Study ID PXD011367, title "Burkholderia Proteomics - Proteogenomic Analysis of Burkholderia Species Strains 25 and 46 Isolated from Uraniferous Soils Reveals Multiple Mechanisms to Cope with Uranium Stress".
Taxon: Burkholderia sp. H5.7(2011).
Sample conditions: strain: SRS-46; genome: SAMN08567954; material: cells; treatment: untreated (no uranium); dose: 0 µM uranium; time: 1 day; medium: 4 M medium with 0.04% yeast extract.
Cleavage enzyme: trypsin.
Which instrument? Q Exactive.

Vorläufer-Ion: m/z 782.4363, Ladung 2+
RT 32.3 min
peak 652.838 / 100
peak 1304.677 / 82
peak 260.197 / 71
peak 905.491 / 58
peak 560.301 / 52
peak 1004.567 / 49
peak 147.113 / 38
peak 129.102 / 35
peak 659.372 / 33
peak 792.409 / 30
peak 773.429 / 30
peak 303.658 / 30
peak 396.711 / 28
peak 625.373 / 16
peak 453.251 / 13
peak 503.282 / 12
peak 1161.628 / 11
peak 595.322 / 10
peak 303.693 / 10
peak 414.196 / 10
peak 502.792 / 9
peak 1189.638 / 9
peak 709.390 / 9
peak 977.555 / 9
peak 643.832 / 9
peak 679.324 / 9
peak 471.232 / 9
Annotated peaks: {"y1-H2O": 129.10, "y1": 147.11, "y2": 260.20, "b8++": 396.71, "b9++": 453.25, "b5": 471.23, "b10++": 502.79, "y5": 503.28, "y6": 560.30, "b13++": 595.32, "y12++": 625.37, "b14-H2O++": 643.83, "b14++": 652.84, "y7": 659.37, "b7": 679.32, "b15++": 709.39, "precursor-H2O++": 773.43, "b8": 792.41, "b9": 905.49, "b10": 1004.57, "b13": 1189.64, "b14": 1304.68}
Leading candidate: AGADRHALIVGGADLK, probability 99%
PTMs: none; Chemical formula: C67H114N22O21; Precursor error: +3.3 ppm; Matched intensity: 91%; Bond coverage: 10 of 15; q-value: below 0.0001; Neutral mass: 1562.858 Da